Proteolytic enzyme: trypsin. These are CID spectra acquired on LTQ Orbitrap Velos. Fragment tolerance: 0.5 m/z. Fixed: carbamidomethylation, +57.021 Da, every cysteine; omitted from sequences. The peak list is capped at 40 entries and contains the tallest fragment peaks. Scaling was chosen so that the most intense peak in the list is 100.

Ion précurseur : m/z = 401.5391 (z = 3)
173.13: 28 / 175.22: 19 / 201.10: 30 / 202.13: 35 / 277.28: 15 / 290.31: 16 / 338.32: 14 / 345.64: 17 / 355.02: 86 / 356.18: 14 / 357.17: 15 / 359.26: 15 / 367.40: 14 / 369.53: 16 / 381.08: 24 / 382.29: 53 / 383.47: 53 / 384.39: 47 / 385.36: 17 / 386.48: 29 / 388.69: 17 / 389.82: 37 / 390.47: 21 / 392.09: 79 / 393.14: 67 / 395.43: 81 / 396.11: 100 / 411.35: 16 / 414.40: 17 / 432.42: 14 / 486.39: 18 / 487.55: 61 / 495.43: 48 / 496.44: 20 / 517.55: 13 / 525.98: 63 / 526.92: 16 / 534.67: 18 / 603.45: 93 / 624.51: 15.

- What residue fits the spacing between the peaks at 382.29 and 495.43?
  Subtraction gives 113.14, which matches the residue mass of leucine or isoleucine (L/I) (113.08).

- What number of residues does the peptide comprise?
  10 residues in total.

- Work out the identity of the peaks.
  290.31: b4++, 355.02: b5++, 382.29: y4, 386.48: y7++, 411.35: b6++, 495.43: y5, 496.44: y5 isotope, 525.98: b9++, 624.51: y6

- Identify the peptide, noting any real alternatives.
  CK(+6.02)HFELGGDK(+6.02)
Confidence: strong

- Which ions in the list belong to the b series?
  b4, b5, b6 and b9.

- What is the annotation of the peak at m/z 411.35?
  It is b6++ at m/z 411.35: the first 6 residues (CKHFEL), charge 2+.

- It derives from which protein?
  Large ribosomal subunit protein eL42 (RPL36A, P83881), residues 88 to 97 (shared; other genes: 1).